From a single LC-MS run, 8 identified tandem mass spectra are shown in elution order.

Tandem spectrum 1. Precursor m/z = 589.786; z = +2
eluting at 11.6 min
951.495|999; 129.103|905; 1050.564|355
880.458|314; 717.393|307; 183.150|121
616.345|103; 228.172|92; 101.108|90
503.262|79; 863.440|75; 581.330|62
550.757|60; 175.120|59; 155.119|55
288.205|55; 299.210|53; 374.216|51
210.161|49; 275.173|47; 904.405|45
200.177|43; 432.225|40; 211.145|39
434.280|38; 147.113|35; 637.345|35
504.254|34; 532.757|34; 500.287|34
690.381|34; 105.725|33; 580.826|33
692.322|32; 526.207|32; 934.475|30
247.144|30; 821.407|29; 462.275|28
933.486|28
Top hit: MRAGEFPDGAK, 0.90
Marked peaks: 129.103 = y1-H2O | 101.108 = Imm-K | 275.173 = y3 | 904.405 = b8 | 147.113 = y1 | 692.322 = b6
Another precursor seems to contribute: KVAYTIEQAR, charge 2, m/z 589.83; its peaks: 175.120 = y1 | 228.172 = b2 | 299.210 = b3 | 374.216 = y3 | 462.275 = b4 | 616.345 = y5 | 717.393 = y6 | 880.458 = y7 | 951.495 = y8 | 1050.564 = y9

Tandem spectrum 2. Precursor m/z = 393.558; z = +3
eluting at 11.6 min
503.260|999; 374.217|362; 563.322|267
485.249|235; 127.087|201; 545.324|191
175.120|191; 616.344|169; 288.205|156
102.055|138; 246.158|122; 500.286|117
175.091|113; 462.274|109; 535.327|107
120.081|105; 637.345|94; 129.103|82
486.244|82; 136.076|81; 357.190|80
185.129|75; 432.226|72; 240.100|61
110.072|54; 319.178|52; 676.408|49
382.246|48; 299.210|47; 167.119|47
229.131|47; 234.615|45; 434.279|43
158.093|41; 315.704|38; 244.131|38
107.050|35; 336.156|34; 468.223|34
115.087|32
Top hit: KVAYTIEQAR, 0.99
Marked peaks: 503.260 = y4 | 374.217 = y3 | 563.322 = b5 | 485.249 = y4-H2O | 175.120 = y1 | 616.344 = y5 | 102.055 = Imm-E | 246.158 = y2 | 462.274 = b4 | 535.327 = a5 | 136.076 = Imm-Y | 357.190 = y3-NH3 | 676.408 = b6 | 299.210 = b3 | 229.131 = y2-NH3 | 434.279 = a4 | 158.093 = y1-NH3 | 336.156 = internal AYT

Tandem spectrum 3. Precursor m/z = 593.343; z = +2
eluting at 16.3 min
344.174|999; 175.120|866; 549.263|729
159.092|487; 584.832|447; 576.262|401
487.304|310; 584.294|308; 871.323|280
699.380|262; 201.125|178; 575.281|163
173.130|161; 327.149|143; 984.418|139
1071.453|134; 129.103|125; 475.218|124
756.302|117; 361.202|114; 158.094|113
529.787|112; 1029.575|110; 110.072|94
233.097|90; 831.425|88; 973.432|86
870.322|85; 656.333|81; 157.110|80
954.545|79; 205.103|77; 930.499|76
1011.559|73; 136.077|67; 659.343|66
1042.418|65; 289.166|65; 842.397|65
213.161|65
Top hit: RVSLAGDLAAGR, 0.99
Marked peaks: 175.120 = y1 | 584.832 = parent-NH3++ | 487.304 = y5 | 699.380 = b7 | 158.094 = y1-NH3 | 1029.575 = y11 | 157.110 = y1-H2O | 954.545 = b10 | 930.499 = y10 | 1011.559 = b11 | 659.343 = y7

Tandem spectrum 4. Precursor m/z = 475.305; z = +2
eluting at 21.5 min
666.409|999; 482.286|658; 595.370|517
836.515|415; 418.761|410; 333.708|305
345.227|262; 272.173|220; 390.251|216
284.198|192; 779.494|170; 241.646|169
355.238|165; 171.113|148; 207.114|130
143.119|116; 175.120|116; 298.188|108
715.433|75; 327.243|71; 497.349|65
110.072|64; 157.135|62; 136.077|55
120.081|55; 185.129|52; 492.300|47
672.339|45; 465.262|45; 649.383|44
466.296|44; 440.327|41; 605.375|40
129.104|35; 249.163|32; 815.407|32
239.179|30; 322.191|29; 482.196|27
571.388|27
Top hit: LGIALHGLR, 0.99
Marked peaks: 666.409 = y6 | 482.286 = y4 | 595.370 = y5 | 836.515 = y8 | 418.761 = y8++ | 333.708 = y6++ | 345.227 = y3 | 390.251 = y7++ | 284.198 = b3 | 779.494 = y7 | 241.646 = y4++ | 355.238 = b4 | 171.113 = b2 | 143.119 = a2 | 175.120 = y1 | 298.188 = y5++ | 327.243 = a4 | 110.072 = Imm-H | 157.135 = internal IA-CO | 185.129 = internal IA | 465.262 = y4-NH3 | 649.383 = y6-NH3 | 466.296 = parent-H2O++ | 605.375 = b6 | 322.191 = internal ALH

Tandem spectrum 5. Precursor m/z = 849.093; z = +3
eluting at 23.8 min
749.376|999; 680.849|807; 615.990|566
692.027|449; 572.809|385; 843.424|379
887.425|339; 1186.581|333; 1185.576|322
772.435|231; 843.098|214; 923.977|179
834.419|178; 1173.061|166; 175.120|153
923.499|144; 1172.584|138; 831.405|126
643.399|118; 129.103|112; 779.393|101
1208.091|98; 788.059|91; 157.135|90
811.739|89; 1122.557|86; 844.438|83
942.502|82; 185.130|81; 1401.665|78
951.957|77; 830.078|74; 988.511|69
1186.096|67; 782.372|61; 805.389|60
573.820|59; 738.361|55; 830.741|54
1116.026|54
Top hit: IADGDLDTRLDTDRTDEIGGLQR, 0.90
Marked peaks: 749.376 = y20+++ | 680.849 = y12++ | 572.809 = y10++ | 843.424 = parent-NH3+++ | 887.425 = b16++ | 1186.581 = b11 iso1 | 1185.576 = b11 | 772.435 = y7 | 843.098 = parent-H2O+++ | 175.120 = y1 | 1172.584 = y21-NH3++ | 643.399 = y6 | 779.393 = b14++ | 1208.091 = y22-NH3++ | 157.135 = a2 | 185.130 = b2 | 1401.665 = b13 | 951.957 = b17++ | 988.511 = y9 | 1186.096 = b22++ | 738.361 = y13++

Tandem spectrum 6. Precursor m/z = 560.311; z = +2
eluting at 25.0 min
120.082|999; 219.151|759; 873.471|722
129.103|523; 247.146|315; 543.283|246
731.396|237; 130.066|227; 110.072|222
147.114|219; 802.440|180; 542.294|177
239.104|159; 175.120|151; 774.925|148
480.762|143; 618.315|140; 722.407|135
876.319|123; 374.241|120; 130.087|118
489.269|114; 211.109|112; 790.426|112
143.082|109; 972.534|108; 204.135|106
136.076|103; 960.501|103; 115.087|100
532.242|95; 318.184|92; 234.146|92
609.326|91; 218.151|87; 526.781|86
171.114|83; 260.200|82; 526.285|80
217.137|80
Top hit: FVAAIEDAVGK, 0.99
Marked peaks: 120.082 = Imm-F | 219.151 = a2 | 873.471 = y9 | 129.103 = y1-H2O | 247.146 = b2 | 731.396 = y7 | 147.114 = y1 | 802.440 = y8 | 618.315 = y6 | 374.241 = y4 | 130.087 = y1-NH3 | 489.269 = y5 | 143.082 = internal AA | 972.534 = y10 | 204.135 = y2 | 115.087 = internal AA-CO | 318.184 = b3 | 171.114 = internal VA

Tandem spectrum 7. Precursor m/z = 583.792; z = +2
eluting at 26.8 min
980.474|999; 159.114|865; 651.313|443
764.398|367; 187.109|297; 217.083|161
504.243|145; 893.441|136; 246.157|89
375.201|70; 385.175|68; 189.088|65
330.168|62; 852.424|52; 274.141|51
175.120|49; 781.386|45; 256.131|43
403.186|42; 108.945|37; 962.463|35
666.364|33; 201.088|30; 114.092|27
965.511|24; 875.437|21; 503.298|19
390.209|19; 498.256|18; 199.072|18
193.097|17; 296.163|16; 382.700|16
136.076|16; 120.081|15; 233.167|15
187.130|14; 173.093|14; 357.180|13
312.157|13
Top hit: SVSELFEEAR, 0.99
Marked peaks: 980.474 = y8 | 159.114 = a2 | 651.313 = y5 | 764.398 = y6 | 187.109 = b2 | 217.083 = internal SE | 504.243 = y4 | 893.441 = y7 | 246.157 = y2 | 375.201 = y3 | 385.175 = b4-H2O | 189.088 = internal SE-CO | 330.168 = internal SEL | 274.141 = b3 | 175.120 = y1 | 256.131 = b3-H2O | 403.186 = b4 | 962.463 = y8-H2O | 875.437 = y7-H2O | 498.256 = b5-H2O | 199.072 = internal SE-H2O | 382.700 = y6++ | 120.081 = Imm-F | 312.157 = internal SEL-H2O
Another precursor seems to contribute: EALADYLQSR, charge 2, m/z 583.30; its peaks: 201.088 = b2 | 390.209 = y3 | 503.298 = y4 | 666.364 = y5 | 781.386 = y6 | 852.424 = y7 | 965.511 = y8

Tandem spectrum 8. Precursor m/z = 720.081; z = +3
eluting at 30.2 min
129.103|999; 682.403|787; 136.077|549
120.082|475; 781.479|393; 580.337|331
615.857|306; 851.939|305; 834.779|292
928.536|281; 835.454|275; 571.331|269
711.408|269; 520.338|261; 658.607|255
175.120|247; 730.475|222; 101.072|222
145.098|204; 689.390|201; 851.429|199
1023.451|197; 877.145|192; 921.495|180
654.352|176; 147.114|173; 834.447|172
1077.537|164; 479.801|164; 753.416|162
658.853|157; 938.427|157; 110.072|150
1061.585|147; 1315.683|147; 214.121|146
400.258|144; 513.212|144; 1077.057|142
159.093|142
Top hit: IRHLPIIDGSGAFVGLVTHR, 0.90
Marked peaks: 682.403 = y6 | 120.082 = Imm-F | 781.479 = y7 | 580.337 = b11++ | 615.857 = b12++ | 928.536 = y8 | 571.331 = b11-H2O++ | 520.338 = b4 | 175.120 = y1 | 730.475 = b6 | 689.390 = b13++ | 479.801 = b8++ | 110.072 = Imm-H | 1315.683 = y13

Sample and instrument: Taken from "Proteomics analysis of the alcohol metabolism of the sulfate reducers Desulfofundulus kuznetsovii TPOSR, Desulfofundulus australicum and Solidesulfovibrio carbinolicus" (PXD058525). Recorded for this sample: material: cells; genotype: wild type; treatment: electron donor: ethanol; dose: 20 mM; medium: sulfate basal medium with cobalt and vitamin B12; time: mid-exponential phase. Digestion of the proteins employed trypsin. Instrument = Orbitrap Exploris 480; fragmentation = HCD.